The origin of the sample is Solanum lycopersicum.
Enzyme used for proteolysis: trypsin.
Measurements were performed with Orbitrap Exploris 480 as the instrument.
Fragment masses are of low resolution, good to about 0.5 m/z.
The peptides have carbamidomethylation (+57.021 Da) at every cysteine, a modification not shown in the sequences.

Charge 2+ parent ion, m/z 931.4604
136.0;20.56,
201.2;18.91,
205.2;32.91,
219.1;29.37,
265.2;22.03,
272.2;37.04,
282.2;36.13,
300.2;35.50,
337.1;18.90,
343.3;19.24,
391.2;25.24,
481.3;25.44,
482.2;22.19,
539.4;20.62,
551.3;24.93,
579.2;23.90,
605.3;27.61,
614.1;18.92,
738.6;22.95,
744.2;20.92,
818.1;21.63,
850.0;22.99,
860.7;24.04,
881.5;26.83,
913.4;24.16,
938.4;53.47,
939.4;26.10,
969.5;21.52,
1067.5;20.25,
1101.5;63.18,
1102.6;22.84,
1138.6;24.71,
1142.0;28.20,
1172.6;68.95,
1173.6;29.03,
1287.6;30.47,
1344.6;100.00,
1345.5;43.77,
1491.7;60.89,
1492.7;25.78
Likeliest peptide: VSIAFGDAYGFEVYAPR
Confidence: near certain
Other contenders: -
Chemical formula: C88H124N20O25
Backbone bonds with an ion: 9 of 16
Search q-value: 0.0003
Measured neutral mass: 1860.906 Da
Order not fixed by the main ion series: V1-I3, F11-E12, V13-R17
Annotated peaks: 136.0 immonium Y; 272.2 a3 or y2; 282.2 b3-H2O; 300.2 b3; 343.3 y3 or a4; 551.3 y9++; 605.3 y5; 881.5 y7; 938.4 y8; 939.4 y8 M+1; 1101.5 y9; 1102.6 y9 M+1; 1172.6 y10; 1173.6 y10 M+1; 1287.6 y11; 1344.6 y12; 1345.5 y12 M+1; 1491.7 y13; 1492.7 y13 M+1